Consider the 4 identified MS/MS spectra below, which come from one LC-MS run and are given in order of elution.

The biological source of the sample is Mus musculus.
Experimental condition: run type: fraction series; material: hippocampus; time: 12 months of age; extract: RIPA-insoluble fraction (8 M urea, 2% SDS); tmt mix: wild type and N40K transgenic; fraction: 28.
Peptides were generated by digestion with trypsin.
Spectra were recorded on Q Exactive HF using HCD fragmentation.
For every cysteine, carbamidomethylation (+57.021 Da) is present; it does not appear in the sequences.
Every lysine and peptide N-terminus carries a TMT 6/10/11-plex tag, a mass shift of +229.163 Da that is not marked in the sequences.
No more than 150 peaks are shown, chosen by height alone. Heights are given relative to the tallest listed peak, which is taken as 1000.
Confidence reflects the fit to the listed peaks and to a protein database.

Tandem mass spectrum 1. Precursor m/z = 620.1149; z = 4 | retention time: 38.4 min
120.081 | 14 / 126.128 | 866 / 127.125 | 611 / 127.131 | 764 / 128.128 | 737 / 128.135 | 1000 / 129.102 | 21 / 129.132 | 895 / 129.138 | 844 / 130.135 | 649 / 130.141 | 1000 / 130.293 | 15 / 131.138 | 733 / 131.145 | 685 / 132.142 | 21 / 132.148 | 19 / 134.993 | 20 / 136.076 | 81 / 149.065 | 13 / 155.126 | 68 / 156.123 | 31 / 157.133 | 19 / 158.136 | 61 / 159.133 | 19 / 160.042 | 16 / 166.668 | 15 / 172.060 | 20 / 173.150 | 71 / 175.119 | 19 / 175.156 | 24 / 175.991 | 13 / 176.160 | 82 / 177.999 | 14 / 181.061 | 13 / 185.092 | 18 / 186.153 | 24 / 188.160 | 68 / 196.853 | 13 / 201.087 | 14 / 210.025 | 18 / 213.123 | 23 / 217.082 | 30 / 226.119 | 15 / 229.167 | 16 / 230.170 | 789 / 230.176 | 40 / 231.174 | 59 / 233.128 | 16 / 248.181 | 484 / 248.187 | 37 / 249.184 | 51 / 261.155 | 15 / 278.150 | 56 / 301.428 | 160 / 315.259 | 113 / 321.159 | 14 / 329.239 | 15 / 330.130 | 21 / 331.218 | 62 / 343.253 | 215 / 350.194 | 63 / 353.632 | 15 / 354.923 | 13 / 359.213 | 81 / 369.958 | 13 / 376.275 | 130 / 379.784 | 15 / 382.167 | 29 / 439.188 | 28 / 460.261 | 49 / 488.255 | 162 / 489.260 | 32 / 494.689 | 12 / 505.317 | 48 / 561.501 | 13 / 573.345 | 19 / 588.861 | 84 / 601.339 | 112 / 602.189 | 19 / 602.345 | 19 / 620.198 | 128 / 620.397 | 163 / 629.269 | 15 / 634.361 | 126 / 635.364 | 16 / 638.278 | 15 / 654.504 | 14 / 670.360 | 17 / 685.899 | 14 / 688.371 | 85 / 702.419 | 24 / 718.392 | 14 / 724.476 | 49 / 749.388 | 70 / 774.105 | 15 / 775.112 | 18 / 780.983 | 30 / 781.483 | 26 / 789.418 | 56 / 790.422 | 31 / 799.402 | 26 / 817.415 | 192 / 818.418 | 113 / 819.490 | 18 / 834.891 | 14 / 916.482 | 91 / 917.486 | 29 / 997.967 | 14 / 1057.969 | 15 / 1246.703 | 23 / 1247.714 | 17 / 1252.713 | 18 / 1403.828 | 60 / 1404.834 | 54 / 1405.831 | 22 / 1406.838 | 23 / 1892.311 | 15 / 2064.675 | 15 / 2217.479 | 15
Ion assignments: 126.128 [reporter ion] | 127.125 [reporter ion] | 127.131 [reporter ion] | 128.128 [reporter ion] | 128.135 [reporter ion] | 129.132 [reporter ion] | 129.138 [reporter ion] | 130.135 [reporter ion] | 130.141 [reporter ion] | 131.138 [reporter ion] | 131.145 [reporter ion] | 132.142 [reporter ion isotope] | 132.148 [reporter ion isotope] | 230.170 [tag ion] | 231.174 [tag ion isotope] | 331.218 [a1+] | 359.213 [b1+] | 376.275 [y1+] | 460.261 [a2+] | 488.255 [b2+] | 489.260 [b2+ isotope] | 505.317 [y2+] | 573.345 [a3+] | 601.339 [b3+] | 602.345 [b3+ isotope] | 634.361 [y3+] | 635.364 [y3+ isotope] | 670.360 [b4-H2O+] | 685.899 [b8++] | 688.371 [b4+] | 749.388 [y4+] | 780.983 [y7++] | 781.483 [y7++ isotope] | 789.418 [a5+] | 790.422 [a5+ isotope] | 799.402 [b5-H2O+] | 817.415 [b5+] | 818.418 [b5+ isotope] | 916.482 [b6+] | 917.486 [b6+ isotope]
Candidates, best first:
* EEISEVPKKDEEK at M+1, probability 0.99
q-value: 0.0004; Protein match: SWI/SNF complex subunit SMARCC2 (Smarcc2, Q6PDG5); Location: 788-800; Taxon: Mus musculus; Measured neutral mass: 2476.430 Da (M+1 peak); Residues the ladder does not order: P7-K8

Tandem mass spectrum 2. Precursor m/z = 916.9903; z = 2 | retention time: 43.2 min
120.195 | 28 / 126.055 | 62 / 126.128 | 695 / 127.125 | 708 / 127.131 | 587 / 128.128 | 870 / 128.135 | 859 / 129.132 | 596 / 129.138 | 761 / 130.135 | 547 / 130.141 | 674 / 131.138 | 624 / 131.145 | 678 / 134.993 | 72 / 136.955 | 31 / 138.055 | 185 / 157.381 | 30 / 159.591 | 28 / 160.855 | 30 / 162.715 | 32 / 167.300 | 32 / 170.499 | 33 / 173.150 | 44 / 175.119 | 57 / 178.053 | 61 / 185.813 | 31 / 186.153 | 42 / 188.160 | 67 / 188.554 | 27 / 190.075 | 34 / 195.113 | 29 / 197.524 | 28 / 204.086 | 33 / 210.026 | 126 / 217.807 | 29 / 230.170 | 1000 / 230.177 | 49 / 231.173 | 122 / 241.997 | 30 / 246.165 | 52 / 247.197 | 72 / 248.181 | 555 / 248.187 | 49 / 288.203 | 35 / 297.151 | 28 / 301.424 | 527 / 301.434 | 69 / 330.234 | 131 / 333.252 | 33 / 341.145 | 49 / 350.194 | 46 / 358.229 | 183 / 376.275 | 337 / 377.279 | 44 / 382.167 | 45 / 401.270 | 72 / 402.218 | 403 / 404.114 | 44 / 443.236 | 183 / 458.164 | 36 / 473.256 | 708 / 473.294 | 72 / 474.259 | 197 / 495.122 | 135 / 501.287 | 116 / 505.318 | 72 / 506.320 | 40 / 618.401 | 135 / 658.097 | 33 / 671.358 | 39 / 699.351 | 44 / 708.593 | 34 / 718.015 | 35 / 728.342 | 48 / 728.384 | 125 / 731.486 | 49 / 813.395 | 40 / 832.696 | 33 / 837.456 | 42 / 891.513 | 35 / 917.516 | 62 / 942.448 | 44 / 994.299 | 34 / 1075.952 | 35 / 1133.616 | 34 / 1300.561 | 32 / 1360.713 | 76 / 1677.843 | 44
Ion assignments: 126.128 [reporter ion] | 127.125 [reporter ion] | 127.131 [reporter ion] | 128.128 [reporter ion] | 128.135 [reporter ion] | 129.132 [reporter ion] | 129.138 [reporter ion] | 130.135 [reporter ion] | 130.141 [reporter ion] | 131.138 [reporter ion] | 131.145 [reporter ion] | 230.170 [tag ion] | 231.173 [tag ion isotope] | 330.234 [a1+] | 341.145 [internal PEN] | 358.229 [b1+] | 376.275 [y1+] | 377.279 [y1+ isotope] | 473.256 [b2+] | 474.259 [b2+ isotope] | 501.287 [y6-H2O++] | 505.318 [y2+] | 506.320 [y2+ isotope] | 618.401 [y3+] | 671.358 [y9-H2O++] | 699.351 [b4+] | 731.486 [y4+] | 813.395 [b5+] | 891.513 [y5+] | 1133.616 [y7+]
Candidates, best first:
* QDPENQCILEK at M+1, probability 0.98
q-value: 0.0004; Protein match: C2 domain-containing protein 3 (C2cd3, Q52KB6); Location: 1917-1927; Taxon: Mus musculus; Measured neutral mass: 1831.966 Da (M+1 peak); Residues the ladder does not order: P3-E4

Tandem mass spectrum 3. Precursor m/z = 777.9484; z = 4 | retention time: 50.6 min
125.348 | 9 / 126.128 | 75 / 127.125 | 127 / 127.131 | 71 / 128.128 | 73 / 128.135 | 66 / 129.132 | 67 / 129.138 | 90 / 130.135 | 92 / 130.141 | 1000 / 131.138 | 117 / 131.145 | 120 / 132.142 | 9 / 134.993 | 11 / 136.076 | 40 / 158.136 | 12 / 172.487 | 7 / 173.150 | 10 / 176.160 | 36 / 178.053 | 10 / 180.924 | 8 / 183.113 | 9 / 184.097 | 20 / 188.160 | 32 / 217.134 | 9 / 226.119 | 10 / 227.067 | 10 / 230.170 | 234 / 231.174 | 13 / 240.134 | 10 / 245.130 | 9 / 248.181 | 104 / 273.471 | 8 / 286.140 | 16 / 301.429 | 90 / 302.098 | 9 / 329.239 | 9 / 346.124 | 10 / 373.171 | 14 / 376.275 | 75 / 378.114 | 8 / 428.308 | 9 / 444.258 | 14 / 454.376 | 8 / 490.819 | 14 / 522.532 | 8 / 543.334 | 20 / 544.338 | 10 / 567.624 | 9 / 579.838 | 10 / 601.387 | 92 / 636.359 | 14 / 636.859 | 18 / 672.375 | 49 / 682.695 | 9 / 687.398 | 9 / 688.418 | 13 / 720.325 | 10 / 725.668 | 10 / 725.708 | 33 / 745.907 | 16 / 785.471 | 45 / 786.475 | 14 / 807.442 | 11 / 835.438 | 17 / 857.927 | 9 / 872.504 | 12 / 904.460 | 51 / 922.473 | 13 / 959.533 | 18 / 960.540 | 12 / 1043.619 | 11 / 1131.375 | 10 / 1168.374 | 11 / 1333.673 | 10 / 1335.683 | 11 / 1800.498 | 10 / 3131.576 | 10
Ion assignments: 126.128 [reporter ion] | 127.125 [reporter ion] | 127.131 [reporter ion] | 128.128 [reporter ion] | 128.135 [reporter ion] | 129.132 [reporter ion] | 129.138 [reporter ion] | 130.135 [reporter ion] | 130.141 [reporter ion] | 131.138 [reporter ion] | 131.145 [reporter ion] | 132.142 [reporter ion isotope] | 136.076 [imm(Y)] | 230.170 [tag ion] | 231.174 [tag ion isotope] | 376.275 [y1+] | 601.387 [y3+] | 636.359 [b7++] | 636.859 [b7++ isotope] | 688.418 [y4+] | 785.471 [y5+] | 786.475 [y5+ isotope] | 872.504 [y6+] | 959.533 [y7+] | 960.540 [y7+ isotope] | 1043.619 [b5+]
Candidates, best first:
* KQEQANNPFYIKSSPSPQK at M+1, probability 0.85
* anything else, probability 0.15
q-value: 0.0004; Protein match: AP-3 complex subunit delta-1 (Ap3d1, O54774); Location: 673-691; Taxon: Mus musculus; Measured neutral mass: 3107.764 Da (M+1 peak); Residues the ladder does not order: K1-A5, P8-K12, P17-Q18

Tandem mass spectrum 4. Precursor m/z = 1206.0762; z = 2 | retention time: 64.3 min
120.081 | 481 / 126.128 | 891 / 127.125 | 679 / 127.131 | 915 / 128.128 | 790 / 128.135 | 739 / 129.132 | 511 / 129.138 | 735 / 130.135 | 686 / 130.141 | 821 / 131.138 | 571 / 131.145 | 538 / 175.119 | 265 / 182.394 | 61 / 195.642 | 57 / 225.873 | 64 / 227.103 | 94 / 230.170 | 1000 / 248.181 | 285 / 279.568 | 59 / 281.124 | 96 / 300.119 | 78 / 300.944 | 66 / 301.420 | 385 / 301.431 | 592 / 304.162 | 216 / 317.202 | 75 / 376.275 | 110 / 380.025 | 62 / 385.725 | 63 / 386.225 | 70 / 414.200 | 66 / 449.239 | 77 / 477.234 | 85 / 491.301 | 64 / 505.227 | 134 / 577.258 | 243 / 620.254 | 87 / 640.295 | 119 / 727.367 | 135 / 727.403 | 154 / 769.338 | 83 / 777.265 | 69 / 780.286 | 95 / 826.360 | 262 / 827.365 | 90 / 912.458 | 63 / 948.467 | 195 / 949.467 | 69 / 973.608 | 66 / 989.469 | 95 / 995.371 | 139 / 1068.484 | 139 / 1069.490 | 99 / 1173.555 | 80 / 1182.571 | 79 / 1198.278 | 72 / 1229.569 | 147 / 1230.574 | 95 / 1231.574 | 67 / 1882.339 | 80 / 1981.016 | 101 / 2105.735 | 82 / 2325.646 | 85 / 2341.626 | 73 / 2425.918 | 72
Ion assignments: 126.128 [reporter ion] | 127.125 [reporter ion] | 127.131 [reporter ion] | 128.128 [reporter ion] | 128.135 [reporter ion] | 129.132 [reporter ion] | 129.138 [reporter ion] | 130.135 [reporter ion] | 130.141 [reporter ion] | 131.138 [reporter ion] | 131.145 [reporter ion] | 175.119 [y1+] | 230.170 [tag ion] | 304.162 [y2+] | 317.202 [b1+] | 449.239 [a2+] | 477.234 [b2+] | 577.258 [y5+] | 640.295 [b3+] | 769.338 [b4+] | 826.360 [b5+] | 827.365 [b5+ isotope] | 1068.484 [b7+] | 1069.490 [b7+ isotope] | 1229.569 [y12+] | 1230.574 [y12+ isotope] | 1231.574 [y12+ 2nd isotope]
Candidates, best first:
* SCYEGLELGPSPSNIGSEER at M+1, probability 0.99
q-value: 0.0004; Protein match: Paraneoplastic antigen Ma3 homolog (Pnma3, Q8JZW8); Location: 346-365; Taxon: Mus musculus; Measured neutral mass: 2410.138 Da (M+1 peak); Residues the ladder does not order: L6-E7, G9-I15, G16-E18